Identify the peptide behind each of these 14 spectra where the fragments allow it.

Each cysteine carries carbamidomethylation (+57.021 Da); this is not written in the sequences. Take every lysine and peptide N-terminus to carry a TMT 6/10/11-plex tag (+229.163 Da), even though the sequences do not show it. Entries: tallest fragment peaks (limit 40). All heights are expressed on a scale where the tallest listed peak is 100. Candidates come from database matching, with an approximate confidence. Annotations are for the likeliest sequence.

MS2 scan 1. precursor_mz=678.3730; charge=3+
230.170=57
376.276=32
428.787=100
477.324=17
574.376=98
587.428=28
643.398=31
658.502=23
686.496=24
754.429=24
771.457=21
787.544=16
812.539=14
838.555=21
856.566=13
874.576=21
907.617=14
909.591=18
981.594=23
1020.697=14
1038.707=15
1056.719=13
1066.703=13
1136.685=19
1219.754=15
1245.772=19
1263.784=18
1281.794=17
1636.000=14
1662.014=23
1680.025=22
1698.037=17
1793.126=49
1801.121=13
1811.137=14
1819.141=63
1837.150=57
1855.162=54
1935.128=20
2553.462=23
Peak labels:
376.276 y1 +K
477.324 y2 +T
574.376 y3 +P
587.428 b1 +K
686.496 b2 +V
787.544 b3 +T
643.398 y4-H3PO4
771.457 y5-H3PO4
981.594 y7-H3PO4
856.566 b4-H3PO4
428.787 b4-H3PO4 2+
1066.703 b6-H3PO4
658.502 a2
230.170 tag ion
Rank 1: KVTS(ph)PLQS(ph)PTK (near certain, 99%)

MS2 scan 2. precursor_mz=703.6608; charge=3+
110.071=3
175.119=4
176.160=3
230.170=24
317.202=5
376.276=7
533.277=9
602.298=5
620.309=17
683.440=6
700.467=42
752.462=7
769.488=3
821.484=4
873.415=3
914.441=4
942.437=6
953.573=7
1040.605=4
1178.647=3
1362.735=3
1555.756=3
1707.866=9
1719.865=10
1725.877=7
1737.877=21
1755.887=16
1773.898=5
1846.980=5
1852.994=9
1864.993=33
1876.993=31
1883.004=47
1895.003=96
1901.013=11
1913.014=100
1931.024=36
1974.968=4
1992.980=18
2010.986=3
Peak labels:
376.276 y1 +K
700.467 y4 +PAR
317.202 b1 +S
533.277 b3 +SE
620.309 b4 +S
683.440 y4-NH3
769.488 y5-H3PO4
953.573 y7-H3PO4
1040.605 y8-H3PO4
602.298 b4-H2O
873.415 b7-H3PO4
230.170 tag ion
Rank 1: SSESPSS(ph)SPSS(ph)PARK (toss-up, 45%) or SSESPS(ph)SSPSS(ph)PARK (long shot, 35%) or SSESPSSS(ph)PSS(ph)PARK (long shot, 5%)
The peaks do not settle the modification site.

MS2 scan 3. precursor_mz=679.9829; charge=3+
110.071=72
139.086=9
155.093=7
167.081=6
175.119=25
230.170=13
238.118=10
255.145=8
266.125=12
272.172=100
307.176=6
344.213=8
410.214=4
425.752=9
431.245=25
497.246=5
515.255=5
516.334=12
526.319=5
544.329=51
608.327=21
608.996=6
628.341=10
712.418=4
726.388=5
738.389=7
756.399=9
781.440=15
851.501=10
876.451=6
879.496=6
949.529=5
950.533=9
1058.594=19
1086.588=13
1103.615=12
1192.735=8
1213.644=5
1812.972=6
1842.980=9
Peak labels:
175.119 y1 +R
272.172 y2 +P
344.213 b1 +N
431.245 b2 +S
544.329 b3 +L
712.418 b5 +PA
255.145 y2-NH3
515.255 y5-H3PO4
628.341 y6-H3PO4
756.399 y7-H3PO4
526.319 b3-H2O
781.440 b6-H3PO4
949.529 b8-H3PO4
1086.588 b9-H3PO4
516.334 a3
266.125 internal-HQ
110.071 immonium H
230.170 tag ion
Rank 1: NSLPAS(ph)PAHQLSSS(ph)PR (very likely, 85%) or NSLPAS(ph)PAHQLS(ph)SSPR (long shot, 10%) or NSLPAS(ph)PAHQLSS(ph)SPR (long shot, 5%)
The peaks do not settle the modification site.

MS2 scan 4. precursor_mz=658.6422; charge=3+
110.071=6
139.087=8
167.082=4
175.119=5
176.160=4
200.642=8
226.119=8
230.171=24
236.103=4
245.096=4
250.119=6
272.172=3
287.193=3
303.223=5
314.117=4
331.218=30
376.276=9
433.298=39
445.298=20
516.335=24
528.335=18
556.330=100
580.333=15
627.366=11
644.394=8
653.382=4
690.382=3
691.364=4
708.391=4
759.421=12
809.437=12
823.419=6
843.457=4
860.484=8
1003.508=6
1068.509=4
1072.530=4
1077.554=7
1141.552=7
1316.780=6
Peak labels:
376.276 y1 +K
433.298 y2 +G
580.333 y3 +M(ox)
708.391 y4 +Q
823.419 y5 +D
331.218 b1 +T
556.330 b3 +PQ
653.382 b4 +P
516.335 y3-CH4SO
644.394 y4-CH4SO
690.382 y4-H2O
691.364 y4-NH3
759.421 y5-CH4SO
1003.508 y7-CH4SO
809.437 b6-H3PO4
303.223 a1
528.335 a3
226.119 internal-PQ
245.096 internal-PM(ox)
230.171 tag ion
Rank 1: TPQPSS(ph)PM(ox)DQM(ox)GK (likely, 80%) or TPQPS(ph)SPM(ox)DQM(ox)GK (long shot, 15%)
The peaks do not settle the modification site.

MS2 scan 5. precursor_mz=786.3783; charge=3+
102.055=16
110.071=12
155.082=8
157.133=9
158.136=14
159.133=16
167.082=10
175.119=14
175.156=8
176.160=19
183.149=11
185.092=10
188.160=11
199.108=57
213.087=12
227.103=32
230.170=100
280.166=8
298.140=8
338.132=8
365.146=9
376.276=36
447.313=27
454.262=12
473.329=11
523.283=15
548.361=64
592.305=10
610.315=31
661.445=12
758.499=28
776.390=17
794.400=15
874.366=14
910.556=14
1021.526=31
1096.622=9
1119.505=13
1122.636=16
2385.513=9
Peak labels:
376.276 y1 +K
447.313 y2 +A
548.361 y3 +T
661.445 y4 +I
758.499 y5 +P
454.262 b2 +SH
1119.505 b8
523.283 b3-H2O
610.315 b4-H3PO4
794.400 b6-H3PO4
874.366 b6-H2O
1021.526 b8-H3PO4
110.071 immonium H
230.170 tag ion
Rank 1: SHSS(ph)PSLNPDTS(ph)PITAK (toss-up, 40%) or SHS(ph)SPSLNPDTS(ph)PITAK (long shot, 35%) or SHSS(ph)PSLNPDT(ph)SPITAK (long shot, 10%) or SHS(ph)SPSLNPDT(ph)SPITAK (long shot, 5%)
The peaks do not settle the modification site.

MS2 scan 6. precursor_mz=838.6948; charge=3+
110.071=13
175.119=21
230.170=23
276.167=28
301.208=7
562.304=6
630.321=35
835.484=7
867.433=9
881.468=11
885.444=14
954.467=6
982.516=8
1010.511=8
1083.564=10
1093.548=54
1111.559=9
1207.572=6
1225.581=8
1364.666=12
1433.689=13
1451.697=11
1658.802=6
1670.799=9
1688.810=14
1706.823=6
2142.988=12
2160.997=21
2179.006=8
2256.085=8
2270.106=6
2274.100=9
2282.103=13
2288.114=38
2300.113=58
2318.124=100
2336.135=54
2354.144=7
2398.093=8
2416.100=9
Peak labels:
175.119 y1 +R
276.167 y2 +T
630.321 y5 +PQE
885.444 y8 +PAS
301.208 b1 +A
562.304 b4 +SSS
881.468 b6 +YR
1010.511 b7 +E
867.433 y8-H2O
954.467 y9-H3PO4
1225.581 y12-H3PO4
1093.548 b8-H3PO4
1364.666 b11-H3PO4
982.516 a7
230.170 tag ion
Rank 1: ASSSYRET(ph)PSSS(ph)PASPQETR (toss-up, 45%) or ASSSYRET(ph)PSSSPAS(ph)PQETR (long shot, 20%) or ASSSYRETPSS(ph)S(ph)PASPQETR (long shot, 15%) or ASSSYRETPS(ph)SS(ph)PASPQETR (long shot, 5%)
The peaks do not settle the modification site.

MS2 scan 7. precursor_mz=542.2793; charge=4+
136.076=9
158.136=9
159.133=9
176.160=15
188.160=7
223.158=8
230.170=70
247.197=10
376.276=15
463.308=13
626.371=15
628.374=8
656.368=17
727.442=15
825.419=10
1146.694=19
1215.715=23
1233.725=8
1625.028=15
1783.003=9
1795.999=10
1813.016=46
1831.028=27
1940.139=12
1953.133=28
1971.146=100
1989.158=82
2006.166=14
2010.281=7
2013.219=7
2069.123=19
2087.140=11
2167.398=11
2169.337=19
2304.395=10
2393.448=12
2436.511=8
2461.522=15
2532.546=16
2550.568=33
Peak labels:
376.276 y1 +K
463.308 y2 +S
626.371 y3 +Y
1146.694 y5 +YK
1215.715 y6-H3PO4
656.368 b4-H3PO4
136.076 immonium Y
230.170 tag ion
Rank 1: RS(ph)SNVS(ph)YKYSK (toss-up, 50%) or RSS(ph)NVS(ph)YKYSK (long shot, 35%)
The peaks do not settle the modification site.

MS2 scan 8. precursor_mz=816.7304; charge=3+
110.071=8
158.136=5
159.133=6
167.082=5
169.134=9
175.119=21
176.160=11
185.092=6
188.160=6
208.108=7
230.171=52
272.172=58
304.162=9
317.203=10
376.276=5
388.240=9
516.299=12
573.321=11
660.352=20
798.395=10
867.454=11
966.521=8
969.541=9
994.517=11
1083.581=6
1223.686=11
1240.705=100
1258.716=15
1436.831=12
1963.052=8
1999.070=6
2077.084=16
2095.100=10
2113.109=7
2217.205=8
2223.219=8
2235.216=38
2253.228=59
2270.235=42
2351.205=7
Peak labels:
175.119 y1 +R
272.172 y2 +P
317.203 b1 +S
388.240 b2 +A
516.299 b3 +Q
573.321 b4 +G
660.352 b5 +S
1240.705 y9-H3PO4
1436.831 y11-H3PO4
230.171 tag ion
Rank 1: SAQGSSS(ph)PVPSMVQKS(ph)PR (likely, 70%) or SAQGSS(ph)SPVPSMVQKS(ph)PR (long shot, 20%)
The peaks do not settle the modification site.

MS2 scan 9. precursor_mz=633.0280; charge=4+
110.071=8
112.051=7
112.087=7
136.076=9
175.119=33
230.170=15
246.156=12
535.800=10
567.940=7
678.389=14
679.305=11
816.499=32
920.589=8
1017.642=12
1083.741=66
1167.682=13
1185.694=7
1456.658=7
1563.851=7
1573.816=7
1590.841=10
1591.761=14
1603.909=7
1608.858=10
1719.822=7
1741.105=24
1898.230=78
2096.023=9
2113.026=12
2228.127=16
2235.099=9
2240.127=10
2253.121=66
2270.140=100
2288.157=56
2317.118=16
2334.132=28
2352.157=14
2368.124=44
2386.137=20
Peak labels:
175.119 y1 +R
1573.816 b11-H2O
1608.858 b12-H3PO4
112.087 immonium R-NH3
136.076 immonium Y
230.170 tag ion
Rank 1: RGPSS(ph)PRRPYQDM(ox)EY(ph)ER (long shot, 25%) or RGPS(ph)S(ph)PRRPYQDM(ox)EYER (long shot, 10%) or RGPS(ph)SPRRPYQDM(ox)EY(ph)ER (long shot, 10%) or RGPSS(ph)PRRPY(ph)QDM(ox)EYER (long shot, 5%)
The peaks do not settle the modification site.

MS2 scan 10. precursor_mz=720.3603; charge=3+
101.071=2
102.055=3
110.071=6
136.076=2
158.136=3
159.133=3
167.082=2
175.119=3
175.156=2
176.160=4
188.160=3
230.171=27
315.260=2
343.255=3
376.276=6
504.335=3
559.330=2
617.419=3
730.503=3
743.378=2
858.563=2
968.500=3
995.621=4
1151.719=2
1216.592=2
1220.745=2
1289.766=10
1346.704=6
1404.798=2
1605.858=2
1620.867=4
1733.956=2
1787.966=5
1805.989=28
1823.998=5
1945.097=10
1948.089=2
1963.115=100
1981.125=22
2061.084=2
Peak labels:
376.276 y1 +K
504.335 y2 +Q
617.419 y3 +L
730.503 y4 +L
858.563 y5 +Q
995.621 y6 +H
1151.719 y7 +R
343.255 b1 +L
559.330 b3 +SE
1220.745 y8-H3PO4
743.378 b5-H3PO4
315.260 a1
101.071 immonium Q
102.055 immonium E
110.071 immonium H
230.171 tag ion
Rank 1: LSEDS(ph)S(ph)RHQLLQK (very likely, 90%)

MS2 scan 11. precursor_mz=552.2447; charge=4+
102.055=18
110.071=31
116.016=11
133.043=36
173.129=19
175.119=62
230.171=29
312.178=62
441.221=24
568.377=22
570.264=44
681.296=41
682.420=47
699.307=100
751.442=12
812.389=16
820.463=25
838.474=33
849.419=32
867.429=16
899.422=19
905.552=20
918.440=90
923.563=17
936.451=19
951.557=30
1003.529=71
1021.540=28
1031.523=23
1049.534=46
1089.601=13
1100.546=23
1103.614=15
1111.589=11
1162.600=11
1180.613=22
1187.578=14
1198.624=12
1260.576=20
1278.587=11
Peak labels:
175.119 y1 +R
312.178 y2 +H
441.221 y3 +E
570.264 y4 +E
699.307 y5 +E
812.389 y6 +I
899.422 y7 +S
867.429 b5
681.296 y5-H2O
568.377 b3-H3PO4
682.420 b4-H3PO4
849.419 b5-H2O
936.451 b6-H3PO4
1049.534 b7-H3PO4
102.055 immonium E
110.071 immonium H
133.043 immonium C(cam)
230.171 tag ion
Rank 1: RLS(ph)NSS(ph)LCSIEEEHR (likely, 80%) or RLS(ph)NS(ph)SLCSIEEEHR (long shot, 15%)
The peaks do not settle the modification site.

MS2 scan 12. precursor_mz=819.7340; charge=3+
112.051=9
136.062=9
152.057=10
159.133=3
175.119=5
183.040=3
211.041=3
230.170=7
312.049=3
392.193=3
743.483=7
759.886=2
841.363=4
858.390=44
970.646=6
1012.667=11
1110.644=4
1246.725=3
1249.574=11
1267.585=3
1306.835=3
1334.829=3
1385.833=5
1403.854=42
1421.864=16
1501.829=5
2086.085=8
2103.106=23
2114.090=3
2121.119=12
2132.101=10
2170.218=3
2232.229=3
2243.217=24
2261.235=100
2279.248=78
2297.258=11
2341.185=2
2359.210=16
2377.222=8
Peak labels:
175.119 y1 +R
858.390 y7
1110.644 b5
841.363 y7-NH3
1249.574 y11-H3PO4
759.886 y13-H3PO4 2+
743.483 b3-H3PO4
1012.667 b5-H3PO4
1334.829 b8-H3PO4
1501.829 b9-H3PO4
230.170 tag ion
Rank 1: SKS(ph)IRPPQS(ph)PPQNCSR (toss-up, 60%) or S(ph)KSIRPPQS(ph)PPQNCSR (long shot, 30%)
The peaks do not settle the modification site.

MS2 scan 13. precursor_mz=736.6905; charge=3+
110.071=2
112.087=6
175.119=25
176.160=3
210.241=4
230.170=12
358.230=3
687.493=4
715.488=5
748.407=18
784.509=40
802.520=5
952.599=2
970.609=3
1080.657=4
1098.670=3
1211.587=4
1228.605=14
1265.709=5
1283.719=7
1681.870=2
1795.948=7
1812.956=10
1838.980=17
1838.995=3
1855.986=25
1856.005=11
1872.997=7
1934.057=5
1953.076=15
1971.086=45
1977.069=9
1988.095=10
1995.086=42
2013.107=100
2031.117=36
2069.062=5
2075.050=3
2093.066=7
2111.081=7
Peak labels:
175.119 y1 +R
358.230 b1 +Q
715.488 b2 +K
802.520 b3 +S
970.609 b5 +PA
1098.670 b6 +Q
784.509 b3-H2O
952.599 b5-H2O
1080.657 b6-H2O
687.493 a2
112.087 immonium R-NH3
230.170 tag ion
Rank 1: QKSPAQS(ph)DS(ph)TTQRR (long shot, 20%) or QKS(ph)PAQS(ph)DSTTQRR (long shot, 20%) or QKSPAQSDS(ph)TT(ph)QRR (long shot, 10%) or QKSPAQS(ph)DSTT(ph)QRR (long shot, 10%)
The peaks do not settle the modification site.

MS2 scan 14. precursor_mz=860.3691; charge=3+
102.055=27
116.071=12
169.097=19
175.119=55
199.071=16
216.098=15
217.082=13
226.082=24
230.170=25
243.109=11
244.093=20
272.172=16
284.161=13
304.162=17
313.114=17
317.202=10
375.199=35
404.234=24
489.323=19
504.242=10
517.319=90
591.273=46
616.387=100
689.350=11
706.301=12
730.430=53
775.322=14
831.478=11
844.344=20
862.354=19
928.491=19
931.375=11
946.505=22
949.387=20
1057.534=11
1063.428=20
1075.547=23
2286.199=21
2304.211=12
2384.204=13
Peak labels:
175.119 y1 +R
304.162 y2 +E
375.199 y3 +A
504.242 y4 +E
591.273 y5 +S
706.301 y6 +D
317.202 b1 +S
404.234 b2 +S
517.319 b3 +L
616.387 b4 +V
730.430 b5 +N
946.505 b7 +ES
1075.547 b8 +E
775.322 y7-H3PO4
862.354 y8-H3PO4
949.387 y9-H3PO4
1063.428 y10-H3PO4
928.491 b7-H2O
1057.534 b8-H2O
489.323 a3
199.071 internal-ES-H2O
216.098 internal-TN
217.082 internal-ES
226.082 internal-NE-H2O
243.109 internal-NQ
244.093 internal-NE
102.055 immonium E
230.170 tag ion
Rank 1: SSLVNESETNQNSSS(ph)DSEAER (very likely, 90%) or SSLVNESETNQNSS(ph)SDSEAER (long shot, 5%)
The peaks do not settle the modification site.

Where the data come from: The sample was sourced from Homo sapiens. Proteins were proteolysed with trypsin. MS used: Q Exactive HF-X. Fragment m/z values are singly charged equivalents where a charge could be assigned, and as recorded otherwise.